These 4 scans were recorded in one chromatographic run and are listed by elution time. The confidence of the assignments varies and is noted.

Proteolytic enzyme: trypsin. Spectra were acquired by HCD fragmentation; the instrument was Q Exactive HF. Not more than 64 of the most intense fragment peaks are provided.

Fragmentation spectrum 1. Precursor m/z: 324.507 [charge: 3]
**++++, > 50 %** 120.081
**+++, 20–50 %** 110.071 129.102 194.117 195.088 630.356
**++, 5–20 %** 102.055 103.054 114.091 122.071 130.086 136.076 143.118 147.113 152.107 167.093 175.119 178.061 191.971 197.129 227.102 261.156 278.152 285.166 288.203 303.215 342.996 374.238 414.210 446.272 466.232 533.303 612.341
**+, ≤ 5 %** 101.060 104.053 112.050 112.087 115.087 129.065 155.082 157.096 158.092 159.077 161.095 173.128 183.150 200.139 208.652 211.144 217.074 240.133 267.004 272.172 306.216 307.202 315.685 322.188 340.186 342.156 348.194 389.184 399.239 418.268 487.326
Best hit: FGHPSGTLR
Probability correct: 0.65
Other candidates: another sequence or form, probability 0.35
Assignments: 110.071: imm H | 112.087: imm R-17 | 120.081: imm F | 158.092: y1-17 | 175.119: y1 | 288.203: y2 | 315.685: y6^2+ | 342.156: b3 | 446.272: y4 | 533.303: y5 | 612.341: y6-18 | 630.356: y6

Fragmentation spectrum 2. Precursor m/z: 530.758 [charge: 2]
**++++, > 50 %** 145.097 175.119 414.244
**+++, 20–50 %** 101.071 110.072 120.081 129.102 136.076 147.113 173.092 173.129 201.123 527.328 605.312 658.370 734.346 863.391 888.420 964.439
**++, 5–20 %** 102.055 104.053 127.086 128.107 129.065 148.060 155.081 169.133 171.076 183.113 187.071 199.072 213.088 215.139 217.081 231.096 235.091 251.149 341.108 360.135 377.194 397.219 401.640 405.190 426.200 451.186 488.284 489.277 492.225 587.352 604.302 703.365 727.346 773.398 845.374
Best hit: TADDMLPAAR
Probability correct: 0.98
Chemical formula: C43H73N13O16S
Bonds covered: 6 of 9
Assignments: 104.053: imm M | 145.097: a2 | 155.081: b2-18 | 173.092: b2 | 175.119: y1 | 397.219: y4-17 | 414.244: y4 | 527.328: y5 | 658.370: y6 | 773.398: y7 | 888.420: y8

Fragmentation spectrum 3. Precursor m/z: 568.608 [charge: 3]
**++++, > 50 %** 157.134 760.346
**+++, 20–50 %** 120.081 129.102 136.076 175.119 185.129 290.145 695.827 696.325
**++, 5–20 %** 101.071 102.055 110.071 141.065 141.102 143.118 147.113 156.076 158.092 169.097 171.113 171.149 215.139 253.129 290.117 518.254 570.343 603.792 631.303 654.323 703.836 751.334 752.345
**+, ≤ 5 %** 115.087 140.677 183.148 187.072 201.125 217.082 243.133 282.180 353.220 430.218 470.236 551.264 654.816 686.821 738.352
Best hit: ALEESLREEEIDDR
Probability correct: 0.90
Chemical formula: C69H114N20O30
Bonds covered: 6 of 13
Assignments: 102.055: imm E | 157.134: a2 | 158.092: y1-17 | 175.119: y1 | 185.129: b2 | 201.125: int SL | 215.139: int LE-28 | 217.082: int ES | 243.133: int LE | 290.145: y2 | 518.254: y4 | 631.303: y10^2+ | 686.821: y11-18^2+ | 695.827: y11^2+ | 696.325: y11^2+ iso1 | 751.334: y12-18^2+ | 760.346: y12^2+

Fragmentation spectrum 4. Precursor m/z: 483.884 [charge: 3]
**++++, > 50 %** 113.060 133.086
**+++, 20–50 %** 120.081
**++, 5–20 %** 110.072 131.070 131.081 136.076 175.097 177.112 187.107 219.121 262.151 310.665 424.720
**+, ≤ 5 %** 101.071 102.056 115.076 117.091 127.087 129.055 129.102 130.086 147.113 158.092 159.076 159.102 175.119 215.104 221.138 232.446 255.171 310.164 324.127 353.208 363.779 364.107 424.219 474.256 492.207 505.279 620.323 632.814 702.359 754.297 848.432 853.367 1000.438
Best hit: SAGPHFVDFDDSR
Probability correct: 0.95
Chemical formula: C63H88N18O22
Bonds covered: 7 of 12
Assignments: 110.072: imm H | 120.081: imm F | 131.081: a2 | 158.092: y1-17 | 159.076: b2 | 175.119: y1 | 262.151: y2 | 492.207: y4 | 754.297: y6 | 853.367: y7 | 1000.438: y8